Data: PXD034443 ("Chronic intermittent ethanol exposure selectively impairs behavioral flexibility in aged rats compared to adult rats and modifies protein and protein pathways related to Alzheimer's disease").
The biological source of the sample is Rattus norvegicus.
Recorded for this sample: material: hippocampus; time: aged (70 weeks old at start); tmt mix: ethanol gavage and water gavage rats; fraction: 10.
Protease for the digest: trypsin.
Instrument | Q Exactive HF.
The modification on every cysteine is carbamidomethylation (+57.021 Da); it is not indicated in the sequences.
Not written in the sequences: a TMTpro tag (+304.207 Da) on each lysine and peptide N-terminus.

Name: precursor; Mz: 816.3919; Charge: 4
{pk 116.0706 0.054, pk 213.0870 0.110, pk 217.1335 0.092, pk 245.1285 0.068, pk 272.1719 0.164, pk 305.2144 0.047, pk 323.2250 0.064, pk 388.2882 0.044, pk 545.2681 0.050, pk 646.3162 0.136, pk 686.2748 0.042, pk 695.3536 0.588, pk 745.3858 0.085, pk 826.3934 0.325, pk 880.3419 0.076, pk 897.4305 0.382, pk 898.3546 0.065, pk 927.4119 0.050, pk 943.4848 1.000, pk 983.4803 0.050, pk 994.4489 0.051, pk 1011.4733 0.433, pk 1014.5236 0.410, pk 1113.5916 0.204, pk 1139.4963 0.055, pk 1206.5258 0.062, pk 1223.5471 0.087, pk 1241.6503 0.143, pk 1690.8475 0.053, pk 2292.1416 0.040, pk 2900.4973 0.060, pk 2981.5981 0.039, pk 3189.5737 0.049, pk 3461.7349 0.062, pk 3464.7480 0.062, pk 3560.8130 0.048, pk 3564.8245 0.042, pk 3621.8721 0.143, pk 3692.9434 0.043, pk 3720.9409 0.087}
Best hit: TSSDMANPDPDGSQNSLQVAPTVTSGEPR (high)
Modifications: only the fixed ones
Calculated mass: 3261.5380 Da
Matched intensity: 76%
Backbone bonds with an ion: 13 of 28
Source protein: Membrane-associated phosphatidylinositol transfer protein 1 (Pitpnm1, Q5U2N3)
Organism: Rattus norvegicus
Measured neutral mass: 3261.538 Da
Order taken from the database: T1-D4, P8-D9, P10-L17, P21-T22, S25-E27, P28-R29
Annotated peaks: 943.48 y(9) | 695.35 b(4) | 1011.47 b(7) | 1014.52 y(10) | 897.43 b(6) | 826.39 b(5) | 1113.59 y(11) | 272.17 y(2) | 1241.65 y(12) | 646.32 y(6) | 213.09 internal PD | 1223.55 b(9) | 745.39 y(7) | 1206.53 b(9)-NH3 | 994.45 b(7)-NH3 | 545.27 y(5) | 983.48 a(7) | 305.21 cleaved tag